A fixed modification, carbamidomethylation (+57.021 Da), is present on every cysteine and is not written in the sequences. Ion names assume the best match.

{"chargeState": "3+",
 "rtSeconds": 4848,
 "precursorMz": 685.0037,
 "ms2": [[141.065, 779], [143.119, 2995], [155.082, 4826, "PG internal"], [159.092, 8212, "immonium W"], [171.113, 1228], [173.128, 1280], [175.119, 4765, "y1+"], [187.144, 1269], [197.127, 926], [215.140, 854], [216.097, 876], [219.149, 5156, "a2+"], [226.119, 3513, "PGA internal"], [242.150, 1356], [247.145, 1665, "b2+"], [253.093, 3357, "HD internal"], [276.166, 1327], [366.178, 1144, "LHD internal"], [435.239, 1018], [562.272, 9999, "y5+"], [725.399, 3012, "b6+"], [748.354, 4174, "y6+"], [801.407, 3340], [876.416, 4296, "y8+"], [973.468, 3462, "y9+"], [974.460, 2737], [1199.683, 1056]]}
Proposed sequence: FVLLHDPEEPGAWGGSWR, probability 90%
PTMs: none
Share of listed intensity explained: 73%
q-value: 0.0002
Neutral mass: 2051.989 Da

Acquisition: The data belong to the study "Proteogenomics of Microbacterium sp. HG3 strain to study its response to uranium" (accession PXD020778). The sample originates from Microbacterium sp. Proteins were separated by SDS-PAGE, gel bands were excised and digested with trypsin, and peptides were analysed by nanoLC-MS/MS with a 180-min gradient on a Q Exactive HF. Recorded for this sample: strain: HG3. The peptides come from proteins digested with trypsin. The measurements were made on Q Exactive HF.